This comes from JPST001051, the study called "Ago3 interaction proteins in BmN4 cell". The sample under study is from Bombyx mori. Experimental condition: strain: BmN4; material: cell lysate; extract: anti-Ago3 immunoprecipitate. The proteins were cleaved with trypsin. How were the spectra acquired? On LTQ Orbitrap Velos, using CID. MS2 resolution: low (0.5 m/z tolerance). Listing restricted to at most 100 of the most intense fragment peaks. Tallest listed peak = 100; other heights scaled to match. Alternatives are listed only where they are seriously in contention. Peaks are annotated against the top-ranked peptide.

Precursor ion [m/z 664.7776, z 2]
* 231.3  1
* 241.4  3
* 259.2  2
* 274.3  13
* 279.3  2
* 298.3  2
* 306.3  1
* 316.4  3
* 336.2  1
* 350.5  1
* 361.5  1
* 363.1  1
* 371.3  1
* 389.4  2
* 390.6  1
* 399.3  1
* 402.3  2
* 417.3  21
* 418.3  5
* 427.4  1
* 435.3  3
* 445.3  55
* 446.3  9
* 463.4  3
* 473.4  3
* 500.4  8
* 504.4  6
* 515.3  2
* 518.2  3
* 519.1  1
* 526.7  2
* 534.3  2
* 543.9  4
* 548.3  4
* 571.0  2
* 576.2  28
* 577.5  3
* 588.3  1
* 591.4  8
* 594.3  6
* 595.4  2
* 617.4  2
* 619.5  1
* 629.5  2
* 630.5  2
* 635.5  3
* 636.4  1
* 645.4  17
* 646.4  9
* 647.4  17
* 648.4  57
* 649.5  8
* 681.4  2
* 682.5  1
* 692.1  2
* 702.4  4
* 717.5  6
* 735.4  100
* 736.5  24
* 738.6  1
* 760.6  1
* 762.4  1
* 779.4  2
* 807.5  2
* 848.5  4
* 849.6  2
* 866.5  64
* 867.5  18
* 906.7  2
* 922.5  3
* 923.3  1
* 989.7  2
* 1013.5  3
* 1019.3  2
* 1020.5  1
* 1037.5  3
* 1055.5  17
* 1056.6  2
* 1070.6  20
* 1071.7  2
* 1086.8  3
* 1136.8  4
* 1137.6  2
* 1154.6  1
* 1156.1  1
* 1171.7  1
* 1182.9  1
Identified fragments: y2 +VR = 274.3 | y3 +D = 389.4 | y4 +D = 504.4 | y5 +S = 591.4 | y6 +G = 648.4 | y7 +S = 735.4 | y8 +M = 866.5 | y9 +F = 1013.5 | y10 +G = 1070.6 | b4 = 463.4 | b5 +M = 594.3 | b6 +S = 681.4 | b10 = 1055.5 | y7-H2O = 717.5 | y8-H2O = 848.5 | b4-H2O = 445.3 | b5-H2O = 576.2 | b9-H2O = 922.5 | b10-H2O = 1037.5 | a4 = 435.3 | b4-H2O iso1 = 446.3 | b5 iso1 = 595.4 | y6 iso1 = 649.5 | b6 iso1 = 682.5 | y7 iso1 = 736.5 | y8-H2O iso1 = 849.6 | y8 iso1 = 867.5 | b9-H2O iso1 = 923.3 | b10 iso1 = 1056.6 | y10 iso1 = 1071.7
First choice: EEGFMSGSDDVR (confidence 99%)
Monoisotopic mass: 1327.5350 Da
Share of listed intensity explained: 73%
Observed mass: 1327.541 Da
Order not fixed by the main ion series: V11-R12